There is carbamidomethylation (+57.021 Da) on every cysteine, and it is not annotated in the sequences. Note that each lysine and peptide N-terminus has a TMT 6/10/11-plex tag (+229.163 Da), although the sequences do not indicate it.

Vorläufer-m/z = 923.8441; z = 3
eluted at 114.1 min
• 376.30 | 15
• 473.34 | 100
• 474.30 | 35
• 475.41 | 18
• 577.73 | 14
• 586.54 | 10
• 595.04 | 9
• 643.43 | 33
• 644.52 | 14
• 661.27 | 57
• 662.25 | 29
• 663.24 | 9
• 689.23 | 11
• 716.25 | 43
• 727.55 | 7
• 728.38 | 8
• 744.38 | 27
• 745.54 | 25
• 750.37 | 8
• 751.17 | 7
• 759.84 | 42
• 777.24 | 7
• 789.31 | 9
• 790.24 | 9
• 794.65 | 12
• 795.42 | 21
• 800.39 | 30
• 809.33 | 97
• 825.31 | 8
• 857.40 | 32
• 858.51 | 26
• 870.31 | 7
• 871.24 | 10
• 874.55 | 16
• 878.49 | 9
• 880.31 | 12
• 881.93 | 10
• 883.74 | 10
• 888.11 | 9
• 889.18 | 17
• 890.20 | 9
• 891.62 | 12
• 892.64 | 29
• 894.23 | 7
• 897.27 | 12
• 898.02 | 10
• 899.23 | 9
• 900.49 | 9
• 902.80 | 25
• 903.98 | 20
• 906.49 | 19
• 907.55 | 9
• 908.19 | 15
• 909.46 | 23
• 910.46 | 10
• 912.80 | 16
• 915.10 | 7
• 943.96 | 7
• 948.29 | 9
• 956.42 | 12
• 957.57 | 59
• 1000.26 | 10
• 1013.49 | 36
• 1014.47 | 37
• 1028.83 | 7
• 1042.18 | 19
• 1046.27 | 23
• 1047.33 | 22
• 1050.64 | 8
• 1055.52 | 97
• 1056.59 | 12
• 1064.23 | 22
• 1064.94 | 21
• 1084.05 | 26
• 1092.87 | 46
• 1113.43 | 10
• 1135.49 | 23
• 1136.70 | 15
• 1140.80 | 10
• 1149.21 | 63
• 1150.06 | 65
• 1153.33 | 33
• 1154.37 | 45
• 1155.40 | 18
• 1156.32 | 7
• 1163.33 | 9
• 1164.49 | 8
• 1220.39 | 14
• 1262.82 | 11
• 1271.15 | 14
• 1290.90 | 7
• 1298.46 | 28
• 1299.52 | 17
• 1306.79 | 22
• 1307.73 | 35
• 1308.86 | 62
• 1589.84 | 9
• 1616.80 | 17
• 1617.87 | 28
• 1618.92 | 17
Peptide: TNTDQENRLESVPQALTGLPK (99%)
Modified residues: only the fixed ones
Elemental formula: C113[13C]8H203N31[15N]2O40
Theoretical neutral mass: 2768.5074 Da
Precursor mass error: +1.1 ppm
Share of listed intensity explained: 41%
Organism: Homo sapiens
Precursor neutral mass: 2768.510 Da
Order not shown by the fragments: T3-D4, E6-R8, L9-E10, P13-L16
Interpreted peaks:
m/z 376.30: y1
m/z 473.34: y2
m/z 474.30: y2+i
m/z 586.54: y3
m/z 595.04: b8(2+)
m/z 643.43: y4
m/z 644.52: y4+i
m/z 661.27: b4
m/z 662.25: b4+i
m/z 716.25: b10(2+)
m/z 727.55: y5-NH3
m/z 744.38: y5
m/z 759.84: b11(2+)
m/z 789.31: b5
m/z 809.33: b12(2+)
m/z 857.40: y6 or b13(2+)
m/z 1013.49: b16(2+)
m/z 1014.47: b7-H2O
m/z 1055.52: y17(2+)
m/z 1064.23: b17(2+)
m/z 1092.87: b18(2+)
m/z 1149.21: b19(2+)
m/z 1163.33: y19(2+)
m/z 1220.39: y20(2+)
m/z 1616.80: b12

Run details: Source species: Homo sapiens. Conditions of this sample: run type: fraction series; material: hiPSC-derived pancreatic endocrine cells and adult pancreatic islets (mixed in TMT pool); extract: basic pH reversed-phase peptide fraction. For digestion, trypsin was used. Instrument: Orbitrap Fusion, CID. MS2 resolution: low (0.5 m/z tolerance).